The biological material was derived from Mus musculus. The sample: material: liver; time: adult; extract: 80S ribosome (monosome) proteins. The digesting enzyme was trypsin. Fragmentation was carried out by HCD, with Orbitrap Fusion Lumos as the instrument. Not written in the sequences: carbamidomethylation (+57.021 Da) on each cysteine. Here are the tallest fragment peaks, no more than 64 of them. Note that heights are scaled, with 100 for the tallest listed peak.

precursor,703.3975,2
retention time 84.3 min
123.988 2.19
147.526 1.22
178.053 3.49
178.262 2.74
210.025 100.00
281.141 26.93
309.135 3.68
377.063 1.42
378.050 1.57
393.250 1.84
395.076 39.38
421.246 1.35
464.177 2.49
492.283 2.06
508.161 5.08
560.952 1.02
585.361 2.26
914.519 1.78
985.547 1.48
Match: [Gln->pyro-Glu]-QPVLAITDPDIIK
Reliability: very likely, 90%
Could also be: none found
Modifications: cyclisation to pyroglutamate on the N-terminus
Matched intensity: 5%
Cleavages seen: 3 of 12
Protein: Cytochrome P450 3A13 (Cyp3a13, Q64464)
Residues: 79-91
Taxon: Mus musculus
Peak assignments:
a4+: 393.250
b4+: 421.246
b5+: 492.283
y5+: 585.361
y8+: 914.519
y9+: 985.547